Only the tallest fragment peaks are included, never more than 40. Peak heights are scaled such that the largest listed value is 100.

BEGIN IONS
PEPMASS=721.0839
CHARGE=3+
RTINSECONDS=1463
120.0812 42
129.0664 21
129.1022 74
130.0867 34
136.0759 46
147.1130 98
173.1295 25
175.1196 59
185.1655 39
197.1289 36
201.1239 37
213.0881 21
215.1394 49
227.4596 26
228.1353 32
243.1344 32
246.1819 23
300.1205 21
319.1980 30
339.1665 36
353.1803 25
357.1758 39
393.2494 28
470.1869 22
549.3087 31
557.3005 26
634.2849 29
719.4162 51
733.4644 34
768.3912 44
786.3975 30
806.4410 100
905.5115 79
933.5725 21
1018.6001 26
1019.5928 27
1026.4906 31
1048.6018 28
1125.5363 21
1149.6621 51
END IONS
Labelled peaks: y1 (147.1130), y2 (246.1819), y3 (393.2494), y3 2+ (197.1289), y6 (733.4644), y8 (933.5725), y9 (1048.6018), y10 (1149.6621), b7 (786.3975), y1-H2O (129.1022), y1-NH3 (130.0867), b3-NH3 (353.1803), b7-H2O (768.3912), immonium F (120.0812)
Hits:
* QQLETVSLLTDSLLQVFVK	0.90
Precursor error: +11.9 ppm; Matched intensity: 37%
Probable second peptide in the scan: EINLSPDSTSVIVSGLMVATK, charge 3, m/z 721.05; its peaks: b2 (243.1344), y3 (319.1980), b3 (357.1758), y5 (549.3087), y7 (719.4162), y8 (806.4410), y9 (905.5115), y10 (1018.6001)

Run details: Experimental condition: strain: H9c2. Proteins were digested with trypsin. Fragmentation | HCD.